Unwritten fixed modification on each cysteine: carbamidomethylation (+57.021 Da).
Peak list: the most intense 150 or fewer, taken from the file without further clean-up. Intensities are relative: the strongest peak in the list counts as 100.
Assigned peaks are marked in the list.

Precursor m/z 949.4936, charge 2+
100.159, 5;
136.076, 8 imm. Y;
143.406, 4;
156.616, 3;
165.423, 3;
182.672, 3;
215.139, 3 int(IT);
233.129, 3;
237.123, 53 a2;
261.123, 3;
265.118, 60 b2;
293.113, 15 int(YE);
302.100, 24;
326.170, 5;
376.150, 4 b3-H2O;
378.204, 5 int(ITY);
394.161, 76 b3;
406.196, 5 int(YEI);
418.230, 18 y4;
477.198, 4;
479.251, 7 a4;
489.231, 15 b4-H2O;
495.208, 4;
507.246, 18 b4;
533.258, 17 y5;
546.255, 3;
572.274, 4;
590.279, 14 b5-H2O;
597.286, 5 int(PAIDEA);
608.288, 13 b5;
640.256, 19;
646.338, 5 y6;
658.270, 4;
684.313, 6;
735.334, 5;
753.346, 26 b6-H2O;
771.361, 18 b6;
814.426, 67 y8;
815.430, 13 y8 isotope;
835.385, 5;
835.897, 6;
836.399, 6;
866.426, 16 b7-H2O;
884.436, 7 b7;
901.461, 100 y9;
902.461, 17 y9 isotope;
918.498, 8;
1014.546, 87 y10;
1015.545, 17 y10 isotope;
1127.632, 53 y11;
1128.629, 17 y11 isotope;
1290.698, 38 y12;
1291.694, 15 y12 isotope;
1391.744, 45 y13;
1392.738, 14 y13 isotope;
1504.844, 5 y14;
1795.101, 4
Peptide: TYEITYIISPAIDEAAK 0.99
Chemical formula: C87H136N18O29
Calculated monoisotopic mass: 1896.9721 Da
Mass error: +0.3 ppm
Share of listed intensity explained: 87%
Protein match: Small ribosomal subunit protein bS6 (rpsF, A0A3Q8C882)
Protein positions: 2-18
Observed mass: 1896.973 Da

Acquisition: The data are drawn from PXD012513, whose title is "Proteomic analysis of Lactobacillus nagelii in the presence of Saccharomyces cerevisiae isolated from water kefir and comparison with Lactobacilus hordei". Sample conditions: organism: Liquorilactobacillus hordei; strain: TMW 1.1822; material: whole culture cells; treatment: none (single culture); time: 10 hour; medium: water kefir medium. Proteins were proteolysed with trypsin. For these measurements the instrument was Q Exactive HF and fragmentation was done by HCD.